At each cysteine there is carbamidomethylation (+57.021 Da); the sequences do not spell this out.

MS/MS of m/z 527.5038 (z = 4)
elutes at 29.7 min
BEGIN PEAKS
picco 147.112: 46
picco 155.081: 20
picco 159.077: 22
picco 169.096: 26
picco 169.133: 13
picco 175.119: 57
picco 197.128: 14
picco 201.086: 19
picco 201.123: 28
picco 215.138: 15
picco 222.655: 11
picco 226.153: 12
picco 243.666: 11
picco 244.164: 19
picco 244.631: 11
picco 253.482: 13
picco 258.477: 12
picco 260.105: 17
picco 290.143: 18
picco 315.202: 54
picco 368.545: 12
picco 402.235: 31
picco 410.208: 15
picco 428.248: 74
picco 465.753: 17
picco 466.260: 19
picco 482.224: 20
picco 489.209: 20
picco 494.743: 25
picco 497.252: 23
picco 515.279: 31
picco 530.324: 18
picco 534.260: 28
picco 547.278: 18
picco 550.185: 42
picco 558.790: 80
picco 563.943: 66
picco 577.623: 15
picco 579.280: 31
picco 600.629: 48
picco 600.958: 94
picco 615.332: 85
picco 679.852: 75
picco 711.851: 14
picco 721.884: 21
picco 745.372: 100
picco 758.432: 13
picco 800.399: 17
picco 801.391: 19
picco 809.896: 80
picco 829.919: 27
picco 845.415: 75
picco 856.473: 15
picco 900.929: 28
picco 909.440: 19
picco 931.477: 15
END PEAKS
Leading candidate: ASMQAEMELKEEEAARQR [99%]
Mods: none
Elemental formula: C84H143N27O32S2
Monoisotopic mass: 2105.9834 Da
Error: +1.3 ppm
Matched intensity: 48%
From protein: Differentially expressed in FDCP 6 homolog (DEF6, Q9H4E7)
Residues: 408-425
Protein's organism: Homo sapiens
Residues the ladder does not order: A1-S2, A15-Q17
Explained peaks:
745.37,y12^2+
615.33,y10^2+
809.90,y13^2+
558.79,y9^2+
845.42,y14^2+
679.85,y11^2+
563.94,y14^3+
175.12,y1
201.12,y5^3+
900.93,y15-NH3^2+
494.74,y8^2+
497.25,y12^3+
159.08,b2
489.21,b5
201.09,int(AE)
909.44,y15^2+
801.39,y13-NH3^2+
530.32,y4
260.11,int(MQ)

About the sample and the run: The sample was taken from Homo sapiens. Recorded for this sample: clinical group: rheumatoid arthritis; material: CD4+ T cells; treatment: tocilizumab; time: 4 months; method: LC-MS/MS Q Exactive. Digestion enzyme: trypsin. How were the ions fragmented? By HCD.